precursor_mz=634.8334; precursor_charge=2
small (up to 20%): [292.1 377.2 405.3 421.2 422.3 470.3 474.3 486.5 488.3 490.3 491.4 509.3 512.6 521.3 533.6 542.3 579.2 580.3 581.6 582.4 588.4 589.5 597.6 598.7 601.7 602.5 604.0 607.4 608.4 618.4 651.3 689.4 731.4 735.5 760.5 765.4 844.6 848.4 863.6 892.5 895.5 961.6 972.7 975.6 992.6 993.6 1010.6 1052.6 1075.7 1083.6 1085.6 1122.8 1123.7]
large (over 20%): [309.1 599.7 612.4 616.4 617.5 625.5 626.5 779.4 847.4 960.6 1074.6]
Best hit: (cam)-HNLSAAQLTEK - low; else H(cam)NLSAAQLTEK - very low
Protein match: Phosphoenolpyruvate carboxykinase (ATP) (pckA, P54418); Position in protein: 21-31; Protein's organism: Bacillus subtilis
Peak annotations for the leading candidate: b2-17 (292.1) | b2 (309.1) | y3 (377.2) | b3-17 (405.3) | b3 (422.3) | y4 (490.3) | b4-18 (491.4) | b4 (509.3) | precursor-18^2 (625.5) | b6 (651.3) | y6 (689.4) | y7 (760.5) | b7 (779.4) | y8 (847.4) | y8 iso1 (848.4) | b8 (892.5) | y9 (960.6) | y9 iso1 (961.6) | b9-18 (975.6) | y10 (1074.6) | y10 iso1 (1075.7) | b10 (1122.8)

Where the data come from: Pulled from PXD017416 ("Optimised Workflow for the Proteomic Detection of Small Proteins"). Sampled organism(s): Bacillus subtilis subsp. subtilis str. 168. Recorded for this sample: strain: 168 trp+; material: cells; extract: trypsin digest; method: LTQ Orbitrap Elite, CID. Protease for the digest: trypsin. Precursors were fragmented using CID. Expect fragment mass errors of up to 0.5 m/z.